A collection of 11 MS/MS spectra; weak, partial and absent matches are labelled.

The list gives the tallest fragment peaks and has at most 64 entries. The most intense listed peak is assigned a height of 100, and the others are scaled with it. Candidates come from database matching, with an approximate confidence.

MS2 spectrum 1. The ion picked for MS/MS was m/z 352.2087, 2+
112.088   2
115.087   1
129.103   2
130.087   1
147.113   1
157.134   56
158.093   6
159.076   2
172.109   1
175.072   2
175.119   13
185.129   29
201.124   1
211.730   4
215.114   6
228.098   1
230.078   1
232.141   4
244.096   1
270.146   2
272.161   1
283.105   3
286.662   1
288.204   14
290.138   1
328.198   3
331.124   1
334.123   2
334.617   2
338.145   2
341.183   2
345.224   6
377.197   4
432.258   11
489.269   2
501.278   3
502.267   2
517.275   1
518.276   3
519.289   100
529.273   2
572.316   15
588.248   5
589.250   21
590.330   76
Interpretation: IASSLGR
Certainty: 99%
Modifications: none
Error: +0.6 ppm
Neutral mass: 702.403 Da
Peak annotations:
- y5, 519.289
- y6, 590.330
- a2, 157.134
- b2, 185.129
- y6-H2O, 572.316
- y1, 175.119
- y4, 432.258
- y1-NH3, 158.093
- y2-NH3, 215.114
- y3, 345.224
- y2, 232.141
- y5-H2O, 501.278
- y3-NH3, 328.198
- y5-NH3, 502.267
- R-NH3 immonium, 112.088
- b4-H2O, 341.183
- SS internal, 175.072
- AS internal, 159.076
- SL internal, 201.124
- b3, 272.161
- y6-H2O++, 286.662

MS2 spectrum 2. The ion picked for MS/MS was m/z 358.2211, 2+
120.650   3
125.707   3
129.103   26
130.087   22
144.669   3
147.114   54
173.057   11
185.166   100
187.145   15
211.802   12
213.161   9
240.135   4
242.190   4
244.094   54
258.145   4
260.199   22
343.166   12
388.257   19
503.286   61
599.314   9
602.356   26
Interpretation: LVDGAIK
Certainty: 85%
Modifications: none
Error: +0.1 ppm
Neutral mass: 714.428 Da
Peak annotations:
- a2, 185.166
- y5, 503.286
- DGA internal, 244.094
- y1, 147.114
- y1-H2O, 129.103
- y6, 602.356
- y2, 260.199
- y1-NH3, 130.087
- y4, 388.257
- VDGA internal, 343.166
- DG internal, 173.057
- b2, 213.161
- y2-H2O, 242.190

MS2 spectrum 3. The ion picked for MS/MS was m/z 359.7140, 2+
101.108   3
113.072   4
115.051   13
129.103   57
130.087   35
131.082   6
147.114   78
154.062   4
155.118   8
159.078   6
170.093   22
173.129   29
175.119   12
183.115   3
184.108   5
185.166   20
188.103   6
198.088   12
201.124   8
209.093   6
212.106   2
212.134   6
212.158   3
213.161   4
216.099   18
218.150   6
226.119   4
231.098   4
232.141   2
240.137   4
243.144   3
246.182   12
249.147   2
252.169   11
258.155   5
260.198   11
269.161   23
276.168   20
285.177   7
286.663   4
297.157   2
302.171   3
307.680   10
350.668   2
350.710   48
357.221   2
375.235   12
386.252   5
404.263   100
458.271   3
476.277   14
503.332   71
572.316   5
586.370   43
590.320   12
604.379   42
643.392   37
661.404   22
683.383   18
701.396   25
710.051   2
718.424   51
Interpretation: GGTVTRK
Certainty: 75%
Neutral mass: 717.413 Da
Peak annotations:
- y3, 404.263
- y1, 147.114
- y4, 503.332
- y1-H2O, 129.103
- prec, 718.424
- prec-H2O++, 350.710
- y5-H2O, 586.370
- y5, 604.379
- y6-H2O, 643.392
- y1-NH3, 130.087
- TV-CO internal, 173.129
- y6, 661.404
- b3, 216.099
- b2, 115.051
- b3-H2O, 198.088
- y4++, 252.169
- TV internal, 201.124
- a3, 188.103
- GT-CO internal, 131.082
- GT internal, 159.078
- y3-H2O, 386.252
- b6, 572.316
- TR internal, 258.155
- b6++, 286.663
- TV-H2O internal, 183.115
- TVT internal, 302.171
- TVTR internal, 458.271
- K immonium, 101.108
- b4-H2O, 297.157

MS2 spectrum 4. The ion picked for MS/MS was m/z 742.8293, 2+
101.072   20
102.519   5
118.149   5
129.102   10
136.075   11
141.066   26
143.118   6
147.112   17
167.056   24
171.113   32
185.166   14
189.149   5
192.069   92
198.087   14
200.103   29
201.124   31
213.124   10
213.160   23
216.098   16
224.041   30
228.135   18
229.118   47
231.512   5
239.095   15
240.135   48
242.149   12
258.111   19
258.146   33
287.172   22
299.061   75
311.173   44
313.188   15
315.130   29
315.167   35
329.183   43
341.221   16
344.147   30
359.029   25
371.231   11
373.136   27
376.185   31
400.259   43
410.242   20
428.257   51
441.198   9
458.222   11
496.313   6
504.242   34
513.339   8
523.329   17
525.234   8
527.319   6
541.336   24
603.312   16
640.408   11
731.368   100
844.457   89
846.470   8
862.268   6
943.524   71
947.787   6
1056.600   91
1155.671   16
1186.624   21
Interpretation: not identified
Neutral mass: 1483.644 Da

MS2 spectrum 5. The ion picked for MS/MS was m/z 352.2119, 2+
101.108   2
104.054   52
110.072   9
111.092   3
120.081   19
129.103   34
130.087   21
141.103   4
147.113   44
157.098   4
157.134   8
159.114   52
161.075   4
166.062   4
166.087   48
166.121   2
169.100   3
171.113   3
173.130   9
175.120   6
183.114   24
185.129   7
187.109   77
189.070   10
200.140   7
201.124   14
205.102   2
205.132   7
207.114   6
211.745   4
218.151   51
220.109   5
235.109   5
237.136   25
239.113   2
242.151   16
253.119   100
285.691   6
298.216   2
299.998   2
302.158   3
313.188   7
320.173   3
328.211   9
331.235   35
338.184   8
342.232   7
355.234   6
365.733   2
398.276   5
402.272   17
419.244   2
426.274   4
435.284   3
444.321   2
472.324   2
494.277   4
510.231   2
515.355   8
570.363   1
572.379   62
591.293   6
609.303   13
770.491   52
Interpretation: MGIALAK
Certainty: 98%
Modifications: none
Error: -0.8 ppm
Neutral mass: 702.409 Da
Peak annotations:
- y6, 572.379
- M immonium, 104.054
- y2, 218.151
- y1, 147.113
- y3, 331.235
- y1-H2O, 129.103
- y1-NH3, 130.087
- y4, 402.272
- GIA internal, 242.151
- y2-NH3, 201.124
- b2, 189.070
- y5, 515.355
- y2-H2O, 200.140
- GIAL internal, 355.234
- a2, 161.075
- b3, 302.158
- K immonium, 101.108
- IAL internal, 298.216

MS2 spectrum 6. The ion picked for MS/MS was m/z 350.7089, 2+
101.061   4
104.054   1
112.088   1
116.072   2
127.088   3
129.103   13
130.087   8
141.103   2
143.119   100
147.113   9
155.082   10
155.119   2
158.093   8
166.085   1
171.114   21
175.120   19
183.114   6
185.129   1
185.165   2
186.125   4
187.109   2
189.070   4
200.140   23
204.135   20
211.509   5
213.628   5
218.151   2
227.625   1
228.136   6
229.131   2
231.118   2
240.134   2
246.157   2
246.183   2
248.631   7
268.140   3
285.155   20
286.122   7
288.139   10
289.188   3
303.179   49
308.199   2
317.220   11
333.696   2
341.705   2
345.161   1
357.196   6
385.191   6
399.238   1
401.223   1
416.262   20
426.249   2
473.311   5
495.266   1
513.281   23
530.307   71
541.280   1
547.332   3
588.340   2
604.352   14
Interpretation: GLNIGAR
Certainty: 90%
Modifications: none
Error: +0.7 ppm
Neutral mass: 699.403 Da
Peak annotations:
- a2, 143.119
- y5, 530.307
- y3, 303.179
- y5-NH3, 513.281
- LN-CO internal, 200.140
- b2, 171.114
- b3, 285.155
- y4, 416.262
- y1, 175.120
- y1-NH3, 158.093
- LN internal, 228.136
- y2, 246.157
- y2-NH3, 229.131
- prec-H2O++, 341.705
- R-NH3 immonium, 112.088
- y4-NH3, 399.238

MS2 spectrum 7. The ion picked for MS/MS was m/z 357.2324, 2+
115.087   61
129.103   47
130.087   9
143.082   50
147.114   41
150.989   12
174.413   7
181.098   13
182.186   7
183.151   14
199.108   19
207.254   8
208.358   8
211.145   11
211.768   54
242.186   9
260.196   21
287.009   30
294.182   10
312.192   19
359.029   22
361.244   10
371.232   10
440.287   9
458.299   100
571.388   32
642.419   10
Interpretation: AALPTIK
Certainty: 99%
Modifications: none
Error: +2.7 ppm
Neutral mass: 712.450 Da
Peak annotations:
- y4, 458.299
- a2, 115.087
- b2, 143.082
- y1-H2O, 129.103
- y1, 147.114
- y5, 571.388
- y2, 260.196
- PT internal, 199.108
- LPT internal, 312.192
- LP-CO internal, 183.151
- PT-H2O internal, 181.098
- LP internal, 211.145
- LPT-H2O internal, 294.182
- y3, 361.244
- y6, 642.419
- y4-H2O, 440.287
- y1-NH3, 130.087
- y2-H2O, 242.186

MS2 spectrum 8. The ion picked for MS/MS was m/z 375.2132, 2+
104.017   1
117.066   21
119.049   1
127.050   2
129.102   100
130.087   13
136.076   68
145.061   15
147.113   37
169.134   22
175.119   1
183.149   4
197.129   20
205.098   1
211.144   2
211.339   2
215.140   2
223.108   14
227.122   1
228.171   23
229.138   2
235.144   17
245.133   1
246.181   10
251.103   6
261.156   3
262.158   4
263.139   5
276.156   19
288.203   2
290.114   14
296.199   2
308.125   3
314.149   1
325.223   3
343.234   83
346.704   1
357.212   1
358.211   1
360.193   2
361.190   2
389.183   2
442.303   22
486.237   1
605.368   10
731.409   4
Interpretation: GSYVPVK
Certainty: 95%
Modifications: none
Error: -0.1 ppm
Neutral mass: 748.412 Da
Peak annotations:
- y1-H2O, 129.102
- y3, 343.234
- Y immonium, 136.076
- y1, 147.113
- y2-H2O, 228.171
- VP-CO internal, 169.134
- y4, 442.303
- a2, 117.066
- VP internal, 197.129
- YV-CO internal, 235.144
- b2, 145.061
- b3-H2O, 290.114
- SY-CO internal, 223.108
- y1-NH3, 130.087
- y5, 605.368
- y2, 246.181
- SY internal, 251.103
- YV internal, 263.139
- b3, 308.125
- y3-H2O, 325.223
- VPV internal, 296.199
- b2-H2O, 127.050
- b4-H2O, 389.183
- YVP internal, 360.193
- b5-H2O, 486.237
- y6++, 346.704

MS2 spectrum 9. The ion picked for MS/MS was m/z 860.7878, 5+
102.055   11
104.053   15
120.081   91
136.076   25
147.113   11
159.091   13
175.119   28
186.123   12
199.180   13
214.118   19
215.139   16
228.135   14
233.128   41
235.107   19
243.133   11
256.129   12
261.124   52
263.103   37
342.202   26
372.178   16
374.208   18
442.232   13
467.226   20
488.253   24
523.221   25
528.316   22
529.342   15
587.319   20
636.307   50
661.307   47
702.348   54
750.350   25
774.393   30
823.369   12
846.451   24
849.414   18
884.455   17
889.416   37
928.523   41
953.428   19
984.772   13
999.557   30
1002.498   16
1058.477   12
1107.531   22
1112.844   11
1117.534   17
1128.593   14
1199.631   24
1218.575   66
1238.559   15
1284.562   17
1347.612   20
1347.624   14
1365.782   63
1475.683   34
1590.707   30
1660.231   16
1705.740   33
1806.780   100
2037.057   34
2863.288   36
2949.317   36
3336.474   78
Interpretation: FDPYINVDPGTMSPYQHGEVFVTDDGAETDLDLGHYER
Certainty: 99%
Modifications: none
Error: +0.3 ppm
Neutral mass: 4298.903 Da
Peak annotations:
- y16, 1806.780
- F immonium, 120.081
- y30, 3336.474
- y10, 1218.575
- PYINVD internal, 702.348
- PY internal, 261.124
- b5, 636.307
- y5, 661.307
- PY-CO internal, 233.128
- b2, 263.103
- y7, 889.416
- y25, 2863.288
- y13, 1475.683
- y15, 1705.740
- y14, 1590.707
- y6, 774.393
- y1, 175.119
- LDL internal, 342.202
- Y immonium, 136.076
- b6, 750.350
- b4, 523.221
- PYIN internal, 488.253
- PYINV internal, 587.319
- y11, 1347.612
- y3, 467.226
- a2, 235.107
- NV internal, 214.118
- y17++, 953.428
- b7, 849.414
- PYI internal, 374.208
- y9, 1117.534
- y30-NH3++, 1660.231
- y8, 1002.498
- M immonium, 104.053
- b22-H2O++, 1238.559
- IN internal, 228.135
- INVD internal, 442.232
- NV-CO internal, 186.123
- PGT internal, 256.129
- E immonium, 102.055
- y30+++, 1112.844

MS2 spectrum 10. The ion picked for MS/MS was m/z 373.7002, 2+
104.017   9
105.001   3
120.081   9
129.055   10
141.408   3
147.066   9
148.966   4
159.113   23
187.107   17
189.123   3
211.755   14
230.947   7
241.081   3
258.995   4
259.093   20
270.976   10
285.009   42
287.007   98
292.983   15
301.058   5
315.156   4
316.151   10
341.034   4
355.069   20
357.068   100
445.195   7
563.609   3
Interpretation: SVEELLG
Certainty: 40%
Neutral mass: 745.386 Da
Peak annotations:
- a2, 159.113
- b2, 187.107
- b3, 316.151
- b4, 445.195
- y2, 189.123

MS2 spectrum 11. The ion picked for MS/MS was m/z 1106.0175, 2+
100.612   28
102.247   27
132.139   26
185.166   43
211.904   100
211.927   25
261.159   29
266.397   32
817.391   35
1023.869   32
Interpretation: HAM(ox)YENAFGHKFAETISNK
Certainty: 55%
Neutral mass: 2210.020 Da
Peak annotations:
- y2, 261.159

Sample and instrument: The sample analysed here came from Bacillus subtilis subsp. subtilis str. 168. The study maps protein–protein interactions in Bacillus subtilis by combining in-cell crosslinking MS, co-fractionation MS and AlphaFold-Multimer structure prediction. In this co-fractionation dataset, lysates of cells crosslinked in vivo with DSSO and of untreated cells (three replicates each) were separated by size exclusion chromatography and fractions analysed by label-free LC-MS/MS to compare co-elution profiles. Enzyme: trypsin. Acquisition instrument: Q Exactive.